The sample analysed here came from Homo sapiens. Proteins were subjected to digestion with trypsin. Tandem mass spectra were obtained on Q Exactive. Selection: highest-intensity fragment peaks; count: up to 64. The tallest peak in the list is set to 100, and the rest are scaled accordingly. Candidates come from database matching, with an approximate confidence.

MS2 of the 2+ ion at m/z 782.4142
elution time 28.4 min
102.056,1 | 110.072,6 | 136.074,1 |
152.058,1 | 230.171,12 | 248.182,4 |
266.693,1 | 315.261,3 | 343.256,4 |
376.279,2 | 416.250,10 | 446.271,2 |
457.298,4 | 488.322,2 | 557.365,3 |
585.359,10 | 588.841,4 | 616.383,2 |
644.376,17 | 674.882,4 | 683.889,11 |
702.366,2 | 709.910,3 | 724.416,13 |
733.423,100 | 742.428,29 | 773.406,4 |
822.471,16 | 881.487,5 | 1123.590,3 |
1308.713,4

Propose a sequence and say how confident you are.
(+229.16)-LNQPGT(+79.97)PTRTAV
How sure: 99%
Runners-up: none found

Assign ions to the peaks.
446.271 (y4+); 644.376 (y6+); 343.256 (b1+); 457.298 (b2+); 585.359 (b3+); 881.487 (y9-H3PO4+); 1123.590 (y11-H3PO4+); 822.471 (b6-H3PO4+); 588.841 (b9-H3PO4++); 674.882 (b11-H3PO4++); 315.261 (a1+); 557.365 (a3+); 733.423 (precursor-H3PO4++); 773.406 (precursor-H2O++); 230.171 (whole tag)

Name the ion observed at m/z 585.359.
The ion at m/z 585.359 is b3+, corresponding to the first 3 residues (LNQ), charge 1+.

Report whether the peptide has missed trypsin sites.
Count: 1. Location: after R9.

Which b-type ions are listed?
b1, b2 and b3.